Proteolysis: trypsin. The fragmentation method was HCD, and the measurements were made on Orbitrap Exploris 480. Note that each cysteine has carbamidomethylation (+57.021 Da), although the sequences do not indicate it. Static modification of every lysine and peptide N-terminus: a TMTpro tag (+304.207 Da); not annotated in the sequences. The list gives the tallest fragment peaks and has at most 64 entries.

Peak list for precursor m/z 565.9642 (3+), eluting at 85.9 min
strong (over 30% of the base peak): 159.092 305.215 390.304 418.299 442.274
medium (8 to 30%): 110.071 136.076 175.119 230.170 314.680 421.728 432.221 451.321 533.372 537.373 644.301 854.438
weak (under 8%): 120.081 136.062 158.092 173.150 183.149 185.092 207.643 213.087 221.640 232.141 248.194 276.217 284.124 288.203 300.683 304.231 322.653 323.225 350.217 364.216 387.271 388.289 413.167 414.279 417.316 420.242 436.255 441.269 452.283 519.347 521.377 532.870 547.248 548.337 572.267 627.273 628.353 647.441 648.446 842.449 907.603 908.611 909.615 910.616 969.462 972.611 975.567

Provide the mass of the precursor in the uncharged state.
1694.871 Da, found by subtracting 1.00728 from the m/z and multiplying the difference by 3.

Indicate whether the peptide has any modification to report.
No, none to report.

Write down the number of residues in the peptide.
Residues: 12.

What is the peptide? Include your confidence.
HWVDPLPDAEGR - almost certain, 99%

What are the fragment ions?
110.071 -> H immonium; 158.092 -> y1-NH3; 159.092 -> W immonium; 175.119 -> y1; 221.640 -> b1 2+; 232.141 -> y2; 284.124 -> internal PDA; 305.215 -> intact tag; 314.680 -> b2 2+; 322.653 -> y6 2+; 364.216 -> b3 2+; 413.167 -> internal PDAE; 414.279 -> a1; 421.728 -> b4 2+; 432.221 -> y4; 442.274 -> b1; 547.248 -> y5; 627.273 -> y6-NH3; 628.353 -> b2; 644.301 -> y6; 842.449 -> b4; 854.438 -> y8; 969.462 -> y9

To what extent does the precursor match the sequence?
Using the theoretical m/z of 565.9640, one obtains an error of +0.4 ppm.